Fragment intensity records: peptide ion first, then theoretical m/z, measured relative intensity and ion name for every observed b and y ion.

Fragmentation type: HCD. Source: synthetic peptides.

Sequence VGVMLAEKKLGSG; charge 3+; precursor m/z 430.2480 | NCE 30
[157.097:190] b2+
[163.071:36] y2+
[220.093:24] y3+
[256.166:18] b3+
[333.177:22] y4+
[359.708:8] y7++
[395.227:139] y8++
[451.769:300] y9++
[461.272:127] y5+
[517.289:508] y10++
[566.823:172] y11++
[589.367:173] y6+
[595.334:999] y12++
[718.409:163] y7+
[789.446:395] y8+
[902.531:184] y9+
[1033.571:61] y10+

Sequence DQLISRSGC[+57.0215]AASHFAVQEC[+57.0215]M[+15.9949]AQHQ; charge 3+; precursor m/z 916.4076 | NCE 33
[147.076:467] y1+
[244.093:644] b2+
[284.135:999] y2+
[357.177:376] b3+
[412.194:107] y3+
[470.261:61] b4+
[483.231:144] y4+
[509.243:50] b9++
[623.796:120] b12++
[692.325:416] b13++
[713.394:59] b6+
[765.860:358] b14++
[790.297:101] y6+
[801.378:543] b15++
[850.912:170] b16++
[914.942:78] b17++
[919.340:85] y7+
[979.463:103] b18++
[1047.398:72] y8+
[1088.515:71] b10+
[1146.467:58] y9+
[1159.552:164] b11+
[1246.584:366] b12+

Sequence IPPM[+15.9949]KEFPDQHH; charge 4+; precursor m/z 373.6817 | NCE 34
[147.071:15] y2++
[156.077:999] y1+
[211.144:177] b2+
[293.136:102] y2+
[317.141:142] y5++
[421.194:68] y3+
[427.861:16] y10+++
[536.221:127] y4+
[633.274:226] y5+
[641.288:17] y10++
[780.342:50] y6+
[909.385:22] y7+
[1037.480:13] y8+

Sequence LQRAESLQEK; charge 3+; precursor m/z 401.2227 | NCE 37
[147.113:881] y1+
[199.629:93] b3++
[242.150:180] b2+
[259.153:51] y4++
[276.155:327] y2+
[398.251:173] b3+
[404.214:139] y3+
[469.288:49] b4+
[480.759:45] y8++
[517.298:99] y4+
[544.788:216] y9++
[598.331:231] b5+
[604.330:147] y5+
[685.363:999] b6+
[798.447:47] b7+

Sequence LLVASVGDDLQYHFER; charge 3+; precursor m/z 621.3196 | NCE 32
[175.119:132] y1+
[226.119:12] y3++
[227.175:999] b2+
[294.648:10] y4++
[304.162:109] y2+
[326.244:158] b3+
[376.180:13] y5++
[397.281:30] b4+
[440.209:19] y6++
[451.230:254] y3+
[484.313:12] b5+
[496.751:77] y7++
[554.265:113] y8++
[583.381:3] b6+
[588.289:335] y4+
[611.778:67] y9++
[640.289:468] y10++
[689.823:233] y11++
[733.339:326] y12++
[751.352:346] y5+
[768.857:262] y13++
[818.392:122] y14++
[874.934:8] y15++
[879.411:218] y6+
[983.541:2] b10+
[992.495:104] y7+
[1107.522:89] y8+
[1222.549:65] y9+
[1279.570:314] y10+
[1378.639:36] y11+
[1465.671:32] y12+
[1536.708:9] y13+

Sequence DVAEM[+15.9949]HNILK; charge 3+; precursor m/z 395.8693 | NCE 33
[147.113:999] y1+
[215.103:239] b2+
[244.166:142] y4++
[260.197:383] y2+
[312.695:54] y5++
[350.142:29] b6++
[373.281:74] y3+
[386.213:132] y6++
[450.734:61] y7++
[486.253:183] y8++
[487.324:249] y4+
[624.383:247] y5+
[771.418:101] y6+

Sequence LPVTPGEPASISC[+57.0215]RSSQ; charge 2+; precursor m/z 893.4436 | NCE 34
[147.076:34] y1+
[211.144:328] b2+
[234.108:8] y2+
[310.213:136] b3+
[411.260:236] b4+
[477.242:17] y4+
[546.759:94] y10++
[565.334:9] b6+
[611.280:6] y11++
[637.272:32] y5+
[688.317:176] y13++
[694.377:23] b7+
[724.304:128] y6+
[738.841:86] y14++
[836.902:18] y16++
[837.388:64] y7+
[924.420:119] y8+
[995.457:63] y9+
[1092.510:775] y10+
[1221.553:42] y11+
[1278.574:132] y12+
[1375.627:999] y13+
[1476.675:164] y14+
[1575.743:87] y15+
[1672.796:12] y16+

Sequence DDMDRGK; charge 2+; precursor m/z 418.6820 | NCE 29
[147.113:479] y1+
[204.134:63] y2+
[231.061:393] b2+
[303.655:689] y5++
[360.235:355] y3+
[361.169:685] y6++
[475.262:548] y4+
[606.303:999] y5+
[690.251:74] b6+
[721.330:60] y6+

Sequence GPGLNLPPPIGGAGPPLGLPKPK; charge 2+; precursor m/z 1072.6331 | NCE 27
[212.103:24] b3+
[244.166:76] y2+
[325.187:48] b4+
[439.230:53] b5+
[469.313:146] y4+
[552.314:495] b6+
[639.419:46] y6+
[649.367:108] b7+
[699.927:40] y15++
[748.453:100] y16++
[796.980:999] y17++
[853.522:80] y18++
[910.543:48] y19++
[946.608:51] y9+
[956.556:44] b10+
[995.596:21] y21++
[1003.630:73] y10+
[1013.578:46] b11+
[1044.122:17] y22++
[1131.688:45] y12+
[1141.636:30] b13+
[1188.710:92] y13+
[1198.658:30] b14+
[1398.847:56] y15+
[1495.900:217] y16+
[1592.952:783] y17+
[1675.953:70] b19+
[1706.036:25] y18+

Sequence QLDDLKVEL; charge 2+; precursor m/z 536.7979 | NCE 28
[132.102:999] y1+
[242.150:236] b2+
[261.145:237] y2+
[360.213:107] y3+
[471.251:285] b8++
[488.308:556] y4+
[601.392:517] y5+
[716.419:308] y6+
[812.451:136] b7+
[831.446:986] y7+
[941.494:123] b8+
[944.530:139] y8+

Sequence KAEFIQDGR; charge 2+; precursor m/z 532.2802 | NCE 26
[175.119:25] y1+
[200.139:193] b2+
[232.140:995] y2+
[294.659:8] y5++
[329.182:172] b3+
[347.167:92] y3+
[368.193:8] y6++
[432.714:7] y7++
[468.233:7] y8++
[475.226:288] y4+
[476.250:115] b4+
[588.310:350] y5+
[589.334:195] b5+
[717.393:40] b6+
[735.378:500] y6+
[832.420:596] b7+
[864.421:773] y7+
[889.441:9] b8+
[935.458:999] y8+